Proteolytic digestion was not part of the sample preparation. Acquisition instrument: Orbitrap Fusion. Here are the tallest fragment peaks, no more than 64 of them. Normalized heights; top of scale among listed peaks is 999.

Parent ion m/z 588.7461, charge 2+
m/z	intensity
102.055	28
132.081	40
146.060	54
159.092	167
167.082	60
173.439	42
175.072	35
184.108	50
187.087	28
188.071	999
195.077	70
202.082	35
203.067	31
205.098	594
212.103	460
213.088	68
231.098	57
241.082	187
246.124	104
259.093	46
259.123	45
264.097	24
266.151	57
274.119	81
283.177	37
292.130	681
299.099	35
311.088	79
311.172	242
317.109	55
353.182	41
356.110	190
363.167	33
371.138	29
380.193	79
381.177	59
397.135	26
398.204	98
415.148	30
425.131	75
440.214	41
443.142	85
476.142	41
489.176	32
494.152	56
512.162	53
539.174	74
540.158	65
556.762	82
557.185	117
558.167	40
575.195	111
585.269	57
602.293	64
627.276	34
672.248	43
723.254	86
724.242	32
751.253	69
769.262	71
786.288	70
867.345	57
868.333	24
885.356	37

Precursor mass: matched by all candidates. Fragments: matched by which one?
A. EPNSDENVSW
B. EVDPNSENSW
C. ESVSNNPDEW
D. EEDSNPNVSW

D, i.e. EEDSNPNVSW.

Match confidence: 99%
Fragment ions: 292.130: y2; 205.098: y1; 212.103: internal NP; 311.172: internal PNV; 356.110: b3-H2O; 241.082: b2-H2O; 159.092: immonium W; 557.185: b5-H2O; 575.195: b5; 398.204: internal PNVS; 443.142: b4-H2O; 274.119: y2-H2O; 769.262: b7-NH3; 786.288: b7; 602.293: y5; 231.098: a2; 867.345: b8-H2O; 585.269: y5-NH3; 317.109: internal DSN; 184.108: internal NP-CO; 259.093: b2; 672.248: b6; 558.167: b5-NH3; 885.356: b8; 175.072: internal DS-CO; 202.082: internal SN; 299.099: internal DSN-H2O; 203.067: internal DS; 102.055: a1; 187.087: y1-H2O; 868.333: b8-NH3